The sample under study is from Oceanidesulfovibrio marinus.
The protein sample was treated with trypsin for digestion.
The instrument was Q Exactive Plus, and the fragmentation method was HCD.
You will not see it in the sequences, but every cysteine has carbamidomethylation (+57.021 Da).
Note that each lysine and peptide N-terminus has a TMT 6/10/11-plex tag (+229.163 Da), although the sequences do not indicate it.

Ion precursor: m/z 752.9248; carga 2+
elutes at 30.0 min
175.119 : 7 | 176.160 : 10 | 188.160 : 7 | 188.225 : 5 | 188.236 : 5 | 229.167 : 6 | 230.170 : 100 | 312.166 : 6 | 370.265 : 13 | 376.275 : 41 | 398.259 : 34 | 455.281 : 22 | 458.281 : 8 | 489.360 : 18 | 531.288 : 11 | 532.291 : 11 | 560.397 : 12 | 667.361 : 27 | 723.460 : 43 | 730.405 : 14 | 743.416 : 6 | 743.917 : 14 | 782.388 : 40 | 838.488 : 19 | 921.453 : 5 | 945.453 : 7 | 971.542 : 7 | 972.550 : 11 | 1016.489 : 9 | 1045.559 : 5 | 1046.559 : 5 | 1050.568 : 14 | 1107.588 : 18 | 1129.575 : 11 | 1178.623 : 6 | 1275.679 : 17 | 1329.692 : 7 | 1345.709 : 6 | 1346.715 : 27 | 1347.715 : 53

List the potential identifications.
PAGPDDYALK (99%)

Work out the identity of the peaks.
[(230.17, "intact tag"), (370.27, "a2"), (376.28, "y1"), (398.26, "b2"), (455.28, "b3"), (489.36, "y2"), (560.40, "y3"), (667.36, "b5"), (723.46, "y4"), (743.92, "parent-H2O^2"), (782.39, "b6"), (838.49, "y5"), (945.45, "b7"), (1016.49, "b8"), (1050.57, "y7"), (1107.59, "y8"), (1129.58, "b9"), (1178.62, "y9")]

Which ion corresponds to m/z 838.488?
m/z 838.488 is labelled y5, which refers to the last 5 residues (DYALK), charge 1+.

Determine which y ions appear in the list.
y1, y2, y3, y4, y5, y7, y8 and y9.

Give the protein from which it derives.
ABC transporter ATP-binding protein (DQK91_16810, A0A6P1ZE91), residues 17 to 26.